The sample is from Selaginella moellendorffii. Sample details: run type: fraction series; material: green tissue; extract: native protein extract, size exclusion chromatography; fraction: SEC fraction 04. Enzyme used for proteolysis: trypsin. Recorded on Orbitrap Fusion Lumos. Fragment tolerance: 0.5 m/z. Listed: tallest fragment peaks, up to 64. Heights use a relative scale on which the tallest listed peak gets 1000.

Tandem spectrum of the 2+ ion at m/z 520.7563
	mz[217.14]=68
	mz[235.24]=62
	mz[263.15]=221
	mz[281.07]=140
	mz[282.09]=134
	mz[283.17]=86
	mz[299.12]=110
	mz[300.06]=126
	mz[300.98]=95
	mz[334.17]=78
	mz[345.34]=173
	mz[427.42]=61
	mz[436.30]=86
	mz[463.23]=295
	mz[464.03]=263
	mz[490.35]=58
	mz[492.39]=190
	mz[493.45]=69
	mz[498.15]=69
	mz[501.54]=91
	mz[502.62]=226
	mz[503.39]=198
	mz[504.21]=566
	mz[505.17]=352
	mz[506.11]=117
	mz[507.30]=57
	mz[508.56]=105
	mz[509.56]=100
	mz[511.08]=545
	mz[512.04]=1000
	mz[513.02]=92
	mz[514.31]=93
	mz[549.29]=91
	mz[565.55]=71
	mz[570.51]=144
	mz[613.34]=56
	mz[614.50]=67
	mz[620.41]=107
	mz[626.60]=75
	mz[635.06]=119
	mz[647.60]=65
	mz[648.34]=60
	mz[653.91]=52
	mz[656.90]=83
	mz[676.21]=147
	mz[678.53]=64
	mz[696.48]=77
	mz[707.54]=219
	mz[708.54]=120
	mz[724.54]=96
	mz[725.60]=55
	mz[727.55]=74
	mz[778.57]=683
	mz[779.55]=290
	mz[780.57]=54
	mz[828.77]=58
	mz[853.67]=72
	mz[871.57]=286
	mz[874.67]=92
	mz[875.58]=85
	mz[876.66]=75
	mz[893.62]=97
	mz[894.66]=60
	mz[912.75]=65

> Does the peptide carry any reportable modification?
Negative.

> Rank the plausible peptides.
FDASQFPTK
Probability: 0.99

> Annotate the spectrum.
345.34 y3, 492.39 y4, 620.41 y5, 707.54 y6, 778.57 y7, 893.62 y8, 263.15 b2, 334.17 b3, 549.29 b5, 696.48 b6, 678.53 b6-H2O, 235.24 a2, 512.04 precursor-H2O^2, 493.45 y4 13C, 708.54 y6 13C, 779.55 y7 13C, 894.66 y8 13C

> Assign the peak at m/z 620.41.
m/z 620.41 is due to y5, that is, the last 5 residues (QFPTK), charge 1+.

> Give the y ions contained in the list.
y3, y4, y5, y6, y7 and y8.

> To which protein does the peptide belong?
3-oxoacyl-[acyl-carrier-protein] synthase (SELMODRAFT_229853, D8QQ18), residues 55 to 63 (not unique: other genes encoding it, 2).

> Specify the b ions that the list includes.
b2, b3, b5 and b6.